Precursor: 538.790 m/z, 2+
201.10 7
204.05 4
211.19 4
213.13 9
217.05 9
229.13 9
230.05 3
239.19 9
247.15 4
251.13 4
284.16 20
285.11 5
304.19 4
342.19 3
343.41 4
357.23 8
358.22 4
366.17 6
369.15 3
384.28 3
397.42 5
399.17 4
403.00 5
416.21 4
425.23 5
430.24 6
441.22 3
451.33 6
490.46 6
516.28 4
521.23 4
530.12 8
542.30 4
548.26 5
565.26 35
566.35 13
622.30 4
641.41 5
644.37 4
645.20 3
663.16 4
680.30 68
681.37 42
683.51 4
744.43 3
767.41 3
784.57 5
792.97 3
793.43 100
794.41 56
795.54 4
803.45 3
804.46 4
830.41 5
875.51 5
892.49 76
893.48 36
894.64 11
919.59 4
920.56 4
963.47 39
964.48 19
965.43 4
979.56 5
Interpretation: LAVLDNFER
Assignment confidence: 0.99
Modified residues: none | Calculated monoisotopic mass: 1075.5662 Da | Neutral mass: 1075.565 Da | Peptide ends: one end was not made by the enzyme | Residues the ladder does not order: E8-R9
Marked peaks:
ion	m/z
y2 +ER	304.19
y3 +F	451.33
y4 +N	565.26
y5 +D	680.30
y6 +L	793.43
y7 +V	892.49
y8 +A	963.47
b3 +LAV	284.16
y4-NH3	548.26
y7-NH3	875.51
p-H2O++	530.12
y4 iso1	566.35
y6 iso1	794.41
y7 iso1	893.48
y8 iso1	964.48

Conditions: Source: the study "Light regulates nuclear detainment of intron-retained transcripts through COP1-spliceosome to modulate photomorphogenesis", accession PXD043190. This sample is of Arabidopsis thaliana origin. Recorded for this sample: genotype: DCS5 overexpression (YFP tag); treatment: immunoprecipitation bait DCS5 (YFP tag). Enzyme: trypsin. The spectra come from Orbitrap Fusion, and fragmentation was by HCD. Fragment tolerance: 0.5 m/z.